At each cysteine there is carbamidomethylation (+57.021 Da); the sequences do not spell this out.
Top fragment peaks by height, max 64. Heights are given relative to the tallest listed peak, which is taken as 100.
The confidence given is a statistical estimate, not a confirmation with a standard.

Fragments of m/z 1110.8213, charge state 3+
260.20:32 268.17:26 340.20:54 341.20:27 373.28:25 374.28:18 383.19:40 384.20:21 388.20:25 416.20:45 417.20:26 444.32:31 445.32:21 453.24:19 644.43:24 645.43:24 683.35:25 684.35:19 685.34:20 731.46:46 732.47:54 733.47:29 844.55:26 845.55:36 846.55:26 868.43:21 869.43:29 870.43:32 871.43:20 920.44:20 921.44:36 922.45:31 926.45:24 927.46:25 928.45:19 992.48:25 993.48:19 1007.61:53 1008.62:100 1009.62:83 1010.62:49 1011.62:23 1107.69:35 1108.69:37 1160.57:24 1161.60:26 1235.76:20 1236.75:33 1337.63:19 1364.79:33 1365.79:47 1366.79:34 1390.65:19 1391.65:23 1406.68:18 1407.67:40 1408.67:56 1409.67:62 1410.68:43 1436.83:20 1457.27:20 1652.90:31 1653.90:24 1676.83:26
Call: unidentified
Observed mass: 3329.442 Da

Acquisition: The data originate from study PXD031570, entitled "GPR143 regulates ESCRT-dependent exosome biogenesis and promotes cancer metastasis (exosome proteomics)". organism=Homo sapiens. Experimental condition: strain: MCF7; material: exosomes. Mass spectrometer: Q Exactive. Fragment masses are of low resolution, good to about 0.5 m/z.